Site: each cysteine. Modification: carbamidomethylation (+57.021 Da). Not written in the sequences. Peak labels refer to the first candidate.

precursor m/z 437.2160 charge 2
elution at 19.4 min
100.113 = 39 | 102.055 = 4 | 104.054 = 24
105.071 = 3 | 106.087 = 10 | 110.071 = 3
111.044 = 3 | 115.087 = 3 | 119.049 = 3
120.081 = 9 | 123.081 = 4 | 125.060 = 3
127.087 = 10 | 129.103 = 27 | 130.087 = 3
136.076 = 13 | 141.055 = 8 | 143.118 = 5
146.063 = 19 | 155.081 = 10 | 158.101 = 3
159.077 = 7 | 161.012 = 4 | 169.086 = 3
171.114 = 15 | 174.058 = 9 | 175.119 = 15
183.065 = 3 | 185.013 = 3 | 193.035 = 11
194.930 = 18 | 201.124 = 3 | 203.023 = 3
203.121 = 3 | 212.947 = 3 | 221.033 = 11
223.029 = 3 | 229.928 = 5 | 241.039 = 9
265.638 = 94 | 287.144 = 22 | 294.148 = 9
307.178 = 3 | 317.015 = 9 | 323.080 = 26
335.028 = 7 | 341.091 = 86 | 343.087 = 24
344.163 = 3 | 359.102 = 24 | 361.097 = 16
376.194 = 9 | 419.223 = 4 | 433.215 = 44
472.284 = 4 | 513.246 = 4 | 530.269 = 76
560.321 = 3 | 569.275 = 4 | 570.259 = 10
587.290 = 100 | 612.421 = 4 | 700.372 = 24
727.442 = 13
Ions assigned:
- y1, 175.119
- y3, 376.194
- y4, 433.215
- y5, 530.269
- y5++, 265.638
- y6, 587.290
- y6++, 294.148
- y7, 700.372
- b1, 174.058
- b2, 287.144
- b3, 344.163
- y5-NH3, 513.246
- y6-H2O, 569.275
- y6-NH3, 570.259
- a1, 146.063
- int GP-CO, 127.087
- int LG-CO, 143.118
- int GP, 155.081
- int LG, 171.114
- immonium M, 104.054
ID: [+42.0106]-MLGPGSNR, confident, 99%
Calculated monoisotopic mass: 872.4174 Da
Mass error: +0.0 ppm
Explained intensity: 53%
Bond coverage: 6 of 7
Protein match: Serine/threonine kinase-like domain-containing protein STKLD1 (STKLD1, Q8NE28)
Position in protein: 1-8

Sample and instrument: Sample origin: Homo sapiens. The sample: material: ejaculated spermatozoa. Digestion: trypsin. Peptide fragmentation: HCD.